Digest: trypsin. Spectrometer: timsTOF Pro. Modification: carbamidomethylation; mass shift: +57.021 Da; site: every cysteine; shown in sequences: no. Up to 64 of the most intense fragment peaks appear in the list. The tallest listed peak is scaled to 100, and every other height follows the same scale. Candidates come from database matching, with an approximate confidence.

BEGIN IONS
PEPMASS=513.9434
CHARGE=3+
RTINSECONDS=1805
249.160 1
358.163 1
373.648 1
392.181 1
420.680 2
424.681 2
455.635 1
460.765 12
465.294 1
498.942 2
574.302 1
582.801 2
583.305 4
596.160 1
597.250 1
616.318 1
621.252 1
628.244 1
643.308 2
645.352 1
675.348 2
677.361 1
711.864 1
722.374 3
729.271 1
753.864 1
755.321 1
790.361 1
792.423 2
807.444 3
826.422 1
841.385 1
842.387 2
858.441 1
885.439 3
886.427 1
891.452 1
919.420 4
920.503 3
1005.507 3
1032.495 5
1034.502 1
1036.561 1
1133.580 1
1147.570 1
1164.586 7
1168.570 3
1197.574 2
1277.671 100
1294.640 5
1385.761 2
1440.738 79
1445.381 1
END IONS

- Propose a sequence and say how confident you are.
  VYIEDLREEFVK [good, 95%]

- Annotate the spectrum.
  int(IED) 358.163, y7(2+) 460.765, y9(2+) 582.801, y11-H2O(2+) 711.864, y6 807.444, y7 920.503, b9 1147.570, y9 1164.586, y10 1277.671, b10 1294.640, y11 1440.738